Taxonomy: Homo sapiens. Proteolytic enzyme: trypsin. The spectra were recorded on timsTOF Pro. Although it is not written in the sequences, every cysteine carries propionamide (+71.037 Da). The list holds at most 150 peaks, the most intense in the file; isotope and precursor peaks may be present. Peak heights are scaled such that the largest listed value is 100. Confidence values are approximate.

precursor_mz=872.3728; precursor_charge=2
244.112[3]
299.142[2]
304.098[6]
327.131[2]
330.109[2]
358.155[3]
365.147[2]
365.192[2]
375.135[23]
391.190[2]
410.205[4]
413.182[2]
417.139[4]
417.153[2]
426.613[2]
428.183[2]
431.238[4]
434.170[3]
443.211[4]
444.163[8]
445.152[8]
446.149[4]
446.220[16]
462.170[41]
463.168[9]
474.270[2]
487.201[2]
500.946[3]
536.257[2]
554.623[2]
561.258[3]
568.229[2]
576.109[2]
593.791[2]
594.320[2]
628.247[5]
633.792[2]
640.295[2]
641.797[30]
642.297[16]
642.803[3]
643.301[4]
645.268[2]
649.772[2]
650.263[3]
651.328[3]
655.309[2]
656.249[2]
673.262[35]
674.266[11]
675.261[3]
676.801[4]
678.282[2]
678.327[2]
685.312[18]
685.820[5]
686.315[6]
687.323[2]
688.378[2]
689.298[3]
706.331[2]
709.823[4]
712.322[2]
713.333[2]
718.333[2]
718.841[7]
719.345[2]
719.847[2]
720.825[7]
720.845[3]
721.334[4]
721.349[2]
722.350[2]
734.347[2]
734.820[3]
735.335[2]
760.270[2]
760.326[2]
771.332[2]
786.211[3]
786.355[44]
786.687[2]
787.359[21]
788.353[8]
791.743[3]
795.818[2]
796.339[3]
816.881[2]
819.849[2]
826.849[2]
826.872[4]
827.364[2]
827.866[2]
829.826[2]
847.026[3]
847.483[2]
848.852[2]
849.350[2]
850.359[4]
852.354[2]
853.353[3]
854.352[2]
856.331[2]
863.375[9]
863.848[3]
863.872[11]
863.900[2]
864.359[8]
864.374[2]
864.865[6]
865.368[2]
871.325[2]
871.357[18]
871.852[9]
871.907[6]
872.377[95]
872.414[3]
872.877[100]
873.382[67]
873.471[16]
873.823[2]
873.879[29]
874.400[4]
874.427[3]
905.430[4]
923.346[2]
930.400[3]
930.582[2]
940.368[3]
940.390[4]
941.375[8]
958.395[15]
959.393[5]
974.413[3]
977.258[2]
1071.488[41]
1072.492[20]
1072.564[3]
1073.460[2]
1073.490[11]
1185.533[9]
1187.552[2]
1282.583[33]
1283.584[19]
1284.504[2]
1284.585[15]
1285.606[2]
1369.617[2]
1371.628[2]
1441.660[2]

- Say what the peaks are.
  - 446.220: y3 +CPR
- 689.298: y5 +QD
- 786.355: y6 +P
- 1071.488: y9 +PTS
- 536.257: y9++
- 1185.533: y10 +N
- 1282.583: y11 +P
- 641.797: y11++
- 1369.617: y12 +S
- 685.312: y12++
- 720.825: y13++ +A
- 304.098: b2 +CE
- 375.135: b3 +A
- 462.170: b4 +S
- 673.262: b6 +PN
- 958.395: b9 +PTS
- 676.801: y12-NH3++
- 712.322: y13-NH3++
- 444.163: b4-H2O
- 853.353: b8-H2O
- 940.390: b9-H2O
- 941.375: b9-NH3
- 434.170: a4
- 645.268: a6
- 930.400: a9
- 863.375: prec-H2O++
- 863.872: prec-NH3++
- 872.377: prec++
- 410.205: int PNPT
- 642.297: y11++ M+1
- 642.803: y11++ M+2
- 643.301: y11++ M+3
- 674.266: b6 M+1
- 685.820: y12++ M+1
- 686.315: y12++ M+2
- 787.359: y6 M+1
- 854.352: b8-H2O M+1
- 864.374: prec-NH3++ M+1
- 872.877: prec++ M+1
- 873.382: prec++ M+2
- 873.879: prec++ M+3
- 959.393: b9 M+1
- 1072.492: y9 M+1
- 1073.490: y9 M+2
- 1283.584: y11 M+1
- 1284.585: y11 M+2

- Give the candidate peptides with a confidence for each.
  CEASPNPTSPQDCPR [very strong, 99%]

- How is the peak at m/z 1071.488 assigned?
  The signal at m/z 1071.488 corresponds to y9, namely the last 9 residues (PTSPQDCPR), charge 1+.

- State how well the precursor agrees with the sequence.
  A theoretical m/z of 872.3749 puts the error at -2.4 ppm.

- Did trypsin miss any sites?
  Missed cleavages: none.

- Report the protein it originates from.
  Plexin-D1 (PLXND1, Q9Y4D7), residues 740 to 754.